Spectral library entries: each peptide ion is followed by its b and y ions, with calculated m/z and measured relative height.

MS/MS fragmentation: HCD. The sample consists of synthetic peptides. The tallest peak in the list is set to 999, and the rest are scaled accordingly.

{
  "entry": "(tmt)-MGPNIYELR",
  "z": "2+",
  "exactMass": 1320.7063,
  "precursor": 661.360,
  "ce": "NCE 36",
  "m_z": [288.203, 175.119, 629.328, 742.412, 1034.518, 961.510, 361.211, 905.475, 418.232, 904.489, 580.309, 693.393, 417.246, 807.436, 515.285],
  "relInt": [999, 799, 709, 649, 599, 589, 370, 340, 250, 200, 110, 80, 70, 30, 20],
  "ann": ["y2", "y1", "b4", "b5", "b7", "y8", "b1", "b6", "b2", "y7", "y4", "y5", "y3", "y6", "b3"]
}

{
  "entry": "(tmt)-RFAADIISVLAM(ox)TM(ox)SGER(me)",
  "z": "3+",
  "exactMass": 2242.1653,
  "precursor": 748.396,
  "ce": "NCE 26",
  "m_z": [658.400, 601.858, 693.919, 928.386, 395.724, 552.324, 508.808, 857.349, 767.437, 1041.470, 710.314, 521.239, 462.231, 464.697, 1227.571, 452.266, 817.961, 1202.709, 609.266, 903.525, 1016.609, 189.135, 1103.641, 429.178, 570.773, 614.289, 891.478, 1140.539, 1315.794, 375.199, 790.441, 1028.026, 934.994],
  "relInt": [999, 759, 569, 490, 420, 400, 330, 270, 250, 250, 200, 180, 120, 120, 120, 110, 90, 90, 70, 70, 70, 60, 60, 50, 50, 50, 50, 50, 50, 40, 40, 40, 30],
  "ann": ["b10(2+)", "b9(2+)", "b11(2+)", "y8", "b5(2+)", "b8(2+)", "b7(2+)", "y7", "b12(2+)", "y9", "y6", "y9(2+)", "y4", "y8(2+)", "y11", "b6(2+)", "b13(2+)", "b9", "y5", "b6", "b7", "y1", "b8", "y7(2+)", "y10(2+)", "y11(2+)", "b14(2+)", "y10", "b10", "y3", "b5", "b17(2+)", "b15(2+)"]
}

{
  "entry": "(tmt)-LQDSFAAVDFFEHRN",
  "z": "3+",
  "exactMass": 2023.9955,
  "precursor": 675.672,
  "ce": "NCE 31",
  "m_z": [673.372, 964.427, 820.440, 962.514, 891.477, 702.332, 426.221, 849.400, 555.263, 586.340, 425.204, 1063.496, 482.717, 289.162, 532.251, 1176.610, 351.670, 1134.533, 567.770, 343.254, 471.313, 213.614, 603.289, 1061.583, 1205.570, 278.135, 720.339, 1323.678, 868.928],
  "relInt": [999, 919, 909, 849, 809, 609, 599, 519, 470, 390, 370, 270, 230, 220, 220, 190, 170, 170, 130, 120, 110, 90, 70, 70, 60, 40, 20, 20, 10],
  "ann": ["b4", "y7", "b5", "b7", "b6", "y5", "y3", "y6", "y4", "b3", "y6(2+)", "y8", "y7(2+)", "y2", "y8(2+)", "b9", "y5(2+)", "y9", "y9(2+)", "b1", "b2", "y3(2+)", "y10(2+)", "b8", "y10", "y4(2+)", "y12(2+)", "b10", "b13(2+)"]
}

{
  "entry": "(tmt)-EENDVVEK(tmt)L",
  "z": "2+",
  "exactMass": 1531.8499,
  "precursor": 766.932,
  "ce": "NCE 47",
  "m_z": [717.325, 359.213, 816.394, 488.255, 489.360, 602.298, 618.402, 717.471, 915.462, 1044.505, 816.539],
  "relInt": [999, 280, 190, 170, 140, 110, 80, 70, 70, 40, 30],
  "ann": ["b4", "b1", "b5", "b2", "y2", "b3", "y3", "y4", "b6", "b7", "y5"]
}

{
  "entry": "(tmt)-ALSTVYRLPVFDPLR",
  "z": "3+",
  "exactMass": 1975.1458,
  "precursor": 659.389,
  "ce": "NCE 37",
  "m_z": [385.256, 796.456, 175.119, 510.806, 301.207, 701.440, 843.472, 414.291, 567.348, 602.371, 665.408, 738.942, 901.524, 422.240, 501.323, 647.351, 844.982, 956.556],
  "relInt": [999, 579, 210, 100, 50, 50, 50, 30, 30, 30, 30, 20, 20, 10, 10, 10, 10, 10],
  "ann": ["y3", "b12(2+)", "y1", "b7(2+)", "b1", "b5", "y7", "b2", "b8(2+)", "b4", "b10(2+)", "b11(2+)", "b14(2+)", "y7(2+)", "b3", "y5", "b13(2+)", "y8"]
}

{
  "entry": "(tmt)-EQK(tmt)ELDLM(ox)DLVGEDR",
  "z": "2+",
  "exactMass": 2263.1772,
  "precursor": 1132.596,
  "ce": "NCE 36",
  "m_z": [688.362, 1201.683, 175.119, 290.146, 973.572, 359.213, 476.210, 844.529, 1063.509, 1086.656, 487.271, 575.278, 788.918, 803.389, 1314.767, 657.887, 1045.540],
  "relInt": [999, 825, 565, 261, 217, 130, 130, 130, 130, 130, 87, 87, 87, 87, 87, 43, 43],
  "ann": ["y6", "b6", "y1", "y2", "b4", "b1", "y4", "b3", "y9", "b5", "b2", "y5", "b9(2+)", "y7", "b7", "b7(2+)", "b14(2+)"]
}

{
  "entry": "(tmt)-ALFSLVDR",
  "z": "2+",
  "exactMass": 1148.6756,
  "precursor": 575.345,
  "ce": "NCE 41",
  "m_z": [175.119, 648.392, 301.207, 414.291, 561.360, 761.476, 975.571, 849.483, 736.399, 589.330, 290.146, 860.544, 389.214, 502.298],
  "relInt": [999, 559, 310, 260, 250, 230, 150, 130, 120, 70, 50, 50, 30, 30],
  "ann": ["y1", "b4", "b1", "b2", "b3", "b5", "b7", "y7", "y6", "y5", "y2", "b6", "y3", "y4"]
}

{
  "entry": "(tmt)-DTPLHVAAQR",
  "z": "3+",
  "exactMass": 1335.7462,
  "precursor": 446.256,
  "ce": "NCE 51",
  "m_z": [345.197, 446.245, 175.119, 445.252, 544.320, 656.382, 374.215, 543.298, 303.178, 681.379],
  "relInt": [999, 929, 400, 280, 190, 160, 140, 110, 40, 30],
  "ann": ["b1", "b2", "y1", "y4", "y5", "b4", "y3", "b3", "y2", "y6"]
}

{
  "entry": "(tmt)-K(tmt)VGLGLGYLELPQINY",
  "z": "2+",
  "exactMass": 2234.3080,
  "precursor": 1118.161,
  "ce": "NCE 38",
  "m_z": [744.963, 623.900, 680.442, 587.428, 1488.919, 801.505, 1246.792, 686.497, 634.320, 856.602, 913.624, 1083.729, 1026.708, 1359.876, 743.518, 296.124, 1602.003, 409.208, 747.404, 914.061],
  "relInt": [999, 649, 450, 240, 200, 170, 140, 130, 120, 110, 110, 110, 100, 90, 70, 60, 40, 30, 20, 10],
  "ann": ["b10(2+)", "b8(2+)", "b9(2+)", "b1", "b10", "b11(2+)", "b8", "b2", "y5", "b4", "b5", "b7", "b6", "b9", "b3", "y2", "b11", "y3", "y6", "b13(2+)"]
}

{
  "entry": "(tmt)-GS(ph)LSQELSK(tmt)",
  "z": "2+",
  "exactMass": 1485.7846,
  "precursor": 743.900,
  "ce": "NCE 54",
  "m_z": [287.192, 376.276, 463.308, 576.392, 454.190, 705.434],
  "relInt": [999, 290, 230, 70, 20, 20],
  "ann": ["b1", "y1", "y2", "y3", "b2", "y4"]
}

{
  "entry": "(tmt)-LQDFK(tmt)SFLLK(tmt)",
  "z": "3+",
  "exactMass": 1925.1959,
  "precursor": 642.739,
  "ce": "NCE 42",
  "m_z": [586.340, 343.254, 376.276, 489.360, 670.939, 602.444, 719.429, 471.313, 662.887, 836.544, 545.837, 749.512, 733.408, 775.971, 792.482, 589.353, 597.405, 728.452],
  "relInt": [999, 929, 909, 470, 470, 330, 310, 290, 280, 280, 210, 210, 140, 130, 130, 120, 90, 80],
  "ann": ["b3", "b1", "y1", "y2", "y7(2+)", "y3", "b8(2+)", "b2", "b7(2+)", "y5", "b5(2+)", "y4", "b4", "b9(2+)", "y9(2+)", "b6(2+)", "y6(2+)", "y8(2+)"]
}